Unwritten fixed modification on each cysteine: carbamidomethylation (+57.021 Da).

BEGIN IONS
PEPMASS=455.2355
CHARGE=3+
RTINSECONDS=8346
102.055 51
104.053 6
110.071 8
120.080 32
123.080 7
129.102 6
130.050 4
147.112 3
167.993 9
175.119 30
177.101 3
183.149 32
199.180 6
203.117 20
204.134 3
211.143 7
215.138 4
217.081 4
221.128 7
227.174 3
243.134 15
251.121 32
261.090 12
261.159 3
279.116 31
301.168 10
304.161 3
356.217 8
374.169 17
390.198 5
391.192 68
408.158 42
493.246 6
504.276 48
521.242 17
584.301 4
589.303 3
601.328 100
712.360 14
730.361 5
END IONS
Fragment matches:
175.12 y(1) +R
304.16 y(2) +E
391.19 y(3) +S
504.28 y(4) +L
601.33 y(5) +P
301.17 y(5) 2+
279.12 b(2) +FM
408.16 b(3) +E
521.24 b(4) +L
374.17 y(3)-NH3
584.30 y(5)-NH3
712.36 y(6)-H2O
251.12 a(2)
493.25 a(4)
183.15 internal PL-CO
199.18 internal LL-CO
211.14 internal PL
215.14 internal EL-CO
217.08 internal SE
227.17 internal LL
243.13 internal EL
261.09 internal ME
356.22 internal ELL
102.06 immonium E
104.05 immonium M
120.08 immonium F
Call: FMELLEPLSER 99%
Mods: none
Chemical formula: C61H98N14O19S
Matched intensity: 87%
Bonds covered: 8 of 10
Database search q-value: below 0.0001
Neutral mass: 1362.685 Da

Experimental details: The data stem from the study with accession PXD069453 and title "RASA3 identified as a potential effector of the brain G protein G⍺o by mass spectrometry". Organism of origin: Mus musculus. Sample details: material: whole brain lysate immunoprecipitate; treatment: anti-Gαo IP, GDP; dose: 100 µM nucleotide; extract: gel plug in-gel tryptic digest. Digest: trypsin. Spectra from Q Exactive Plus.